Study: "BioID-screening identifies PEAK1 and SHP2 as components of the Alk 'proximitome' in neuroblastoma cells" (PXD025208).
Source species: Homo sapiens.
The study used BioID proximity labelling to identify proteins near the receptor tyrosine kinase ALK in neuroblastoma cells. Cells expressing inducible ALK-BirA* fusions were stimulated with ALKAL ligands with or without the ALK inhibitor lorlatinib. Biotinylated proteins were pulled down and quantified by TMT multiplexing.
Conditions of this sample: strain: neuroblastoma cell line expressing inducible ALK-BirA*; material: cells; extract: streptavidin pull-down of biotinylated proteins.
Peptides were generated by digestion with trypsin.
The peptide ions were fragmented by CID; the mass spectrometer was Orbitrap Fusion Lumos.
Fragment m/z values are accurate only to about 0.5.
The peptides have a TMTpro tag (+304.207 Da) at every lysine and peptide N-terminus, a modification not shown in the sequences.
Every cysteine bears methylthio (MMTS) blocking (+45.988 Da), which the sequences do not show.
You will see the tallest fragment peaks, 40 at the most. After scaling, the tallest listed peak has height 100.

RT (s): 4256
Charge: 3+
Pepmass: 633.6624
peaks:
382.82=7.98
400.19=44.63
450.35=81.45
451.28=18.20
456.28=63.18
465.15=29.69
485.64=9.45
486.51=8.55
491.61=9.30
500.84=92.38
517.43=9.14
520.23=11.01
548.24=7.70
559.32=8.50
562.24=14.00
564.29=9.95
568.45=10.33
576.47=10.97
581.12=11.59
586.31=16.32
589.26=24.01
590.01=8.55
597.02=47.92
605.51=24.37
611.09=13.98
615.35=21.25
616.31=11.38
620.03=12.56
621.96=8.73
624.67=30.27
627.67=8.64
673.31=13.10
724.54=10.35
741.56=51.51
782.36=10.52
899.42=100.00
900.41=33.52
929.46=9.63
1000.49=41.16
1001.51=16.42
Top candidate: QTFTFAPESWPQR
P(correct): 99%
Modifications: only the fixed ones; Monoisotopic mass: 1897.9647 Da; Error: +0.3 ppm; Bond coverage: 6 of 12; From protein: Reticulon-3 (RTN3, O95197); Protein's organism: Homo sapiens; Measured neutral mass: 1897.965 Da
Interpreted peaks:
382.82 b4-H2O²⁺
400.19 y3
450.35 y7²⁺
485.64 y8²⁺
500.84 b6²⁺
559.32 y9²⁺
586.31 y4
627.67 precursor-H2O³⁺
673.31 y5
741.56 b10-H2O²⁺
782.36 b4
899.42 y7
900.41 y7 isotope
929.46 b5
1000.49 b6
1001.51 b6 isotope